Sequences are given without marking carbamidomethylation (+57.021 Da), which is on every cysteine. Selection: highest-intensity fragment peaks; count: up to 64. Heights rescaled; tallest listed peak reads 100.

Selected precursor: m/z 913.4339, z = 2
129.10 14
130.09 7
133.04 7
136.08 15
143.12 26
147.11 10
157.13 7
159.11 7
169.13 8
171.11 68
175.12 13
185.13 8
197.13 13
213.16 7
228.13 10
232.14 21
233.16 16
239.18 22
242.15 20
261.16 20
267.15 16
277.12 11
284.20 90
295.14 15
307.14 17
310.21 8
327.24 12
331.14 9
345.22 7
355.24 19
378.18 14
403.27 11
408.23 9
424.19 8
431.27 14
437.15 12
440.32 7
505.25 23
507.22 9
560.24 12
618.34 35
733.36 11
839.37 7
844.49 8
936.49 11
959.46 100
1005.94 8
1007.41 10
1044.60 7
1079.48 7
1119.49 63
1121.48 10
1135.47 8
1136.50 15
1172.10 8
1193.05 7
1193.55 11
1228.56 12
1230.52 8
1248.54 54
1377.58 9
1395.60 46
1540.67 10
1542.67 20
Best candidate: AVLFFECPEDICIGR (99%)
Chemical formula: C81H124N20O24S2; Theoretical neutral mass: 1824.8539 Da; Precursor error: -0.3 ppm; Bonds covered: 12 of 14; Source protein: UMP-CMP kinase (NEMVEDRAFT_v1g233285, A7SJH0); Position in protein: 114-128; Species: Nematostella vectensis
Labelled peaks: 133.04 [Imm-C(cam)] | 143.12 [a2] | 171.11 [b2] | 175.12 [y1] | 213.16 [int VL] | 232.14 [y2] | 233.16 [int LF-CO] | 261.16 [int LF] | 267.15 [int FF-CO] | 277.12 [int FE] | 284.20 [b3] | 295.14 [int FF] | 331.14 [int CIG] | 345.22 [y3] | 403.27 [a4] | 408.23 [int LFF] | 424.19 [int FFE] | 431.27 [b4] | 437.15 [int FEC] | 505.25 [y4] | 560.24 [y9++] | 618.34 [y5] | 733.36 [y6] | 959.46 [y8] | 1119.49 [y9] | 1230.52 [y10-H2O] | 1248.54 [y10] | 1377.58 [y11-H2O] | 1395.60 [y11] | 1542.67 [y12]

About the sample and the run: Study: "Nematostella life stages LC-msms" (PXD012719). The sample was obtained from Nematostella vectensis. Protease: trypsin. Peptides were fragmented with HCD and the spectra were recorded on Q Exactive.